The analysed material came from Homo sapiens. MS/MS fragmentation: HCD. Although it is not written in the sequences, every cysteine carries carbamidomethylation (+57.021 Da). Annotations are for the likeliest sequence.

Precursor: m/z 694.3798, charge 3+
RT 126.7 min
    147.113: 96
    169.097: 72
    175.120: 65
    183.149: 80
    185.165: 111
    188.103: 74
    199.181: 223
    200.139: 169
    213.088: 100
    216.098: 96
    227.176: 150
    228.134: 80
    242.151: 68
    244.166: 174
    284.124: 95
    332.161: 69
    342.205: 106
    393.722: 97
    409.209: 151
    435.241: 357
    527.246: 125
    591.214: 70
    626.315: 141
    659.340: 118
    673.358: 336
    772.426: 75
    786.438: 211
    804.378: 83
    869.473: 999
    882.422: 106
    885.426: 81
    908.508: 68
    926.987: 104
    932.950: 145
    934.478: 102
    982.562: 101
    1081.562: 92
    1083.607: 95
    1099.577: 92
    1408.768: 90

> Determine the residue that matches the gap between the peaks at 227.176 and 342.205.
Delta = 115.029; match: aspartate (D) (residue mass 115.027).

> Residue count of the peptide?
Residue count: 19.

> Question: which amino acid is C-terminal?
Lysine (K)

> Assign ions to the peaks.
147.11  y1 +K
244.17  y2 +P
659.34  y6
772.43  y7 +L
869.47  y8 +P
435.24  y8++
982.56  y9 +L
1083.61  y10 +T
1408.77  y13 +PDI
227.18  b2 +IL
342.21  b3 +D
673.36  b6 +PAY
885.43  b8 +PD
1099.58  b10 +IT
1081.56  b10-H2O
199.18  a2
169.10  int(PA)
200.14  int(LN-CO)
213.09  int(DP)
228.13  int(LN)
284.12  int(DPA)
332.16  int(PAY)
527.25  int(PLNSD)
626.32  int(PLNSDV)

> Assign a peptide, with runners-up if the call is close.
ILDPAYPDITLPLNSDVPK 99%

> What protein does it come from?
Ubiquitin conjugation factor E4 B (UBE4B, O95155), residues 857 to 875.

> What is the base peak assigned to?
At m/z 869.473: y8, corresponding to the last 8 residues (PLNSDVPK), charge 1+.